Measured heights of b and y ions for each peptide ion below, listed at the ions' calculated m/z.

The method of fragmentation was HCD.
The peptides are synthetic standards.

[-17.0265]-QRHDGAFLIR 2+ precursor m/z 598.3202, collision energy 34
175.119 85 y1
268.140 78 b2
288.203 10 y2
324.646 3 b6++
398.180 16 b7++
401.287 8 y3
405.199 8 b3
454.722 9 b8++
464.754 23 y8++
511.264 2 b9++
520.226 75 b4
548.355 9 y4
619.393 6 y5
648.285 11 b6
676.414 100 y6
791.441 37 y7
795.353 32 b7
908.437 38 b8
928.500 56 y8
1021.521 22 b9

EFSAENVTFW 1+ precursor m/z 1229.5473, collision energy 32
277.118 62 b2
352.166 58 y2
435.187 76 b4
564.230 71 b5
678.273 84 b6
777.341 100 b7

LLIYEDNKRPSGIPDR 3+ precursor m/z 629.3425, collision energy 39
175.119 100 y1
227.175 61 b2
290.146 2 y2
340.259 2 b3
387.199 17 y3
449.249 4 y8++
500.283 3 y4
513.296 8 y9++
557.304 4 y5
570.318 55 y10++
627.831 24 y11++
644.336 4 y6
692.352 32 y12++
741.389 48 y7
773.884 78 y13++
830.426 52 y14++
856.454 1 b15++
886.968 8 y15++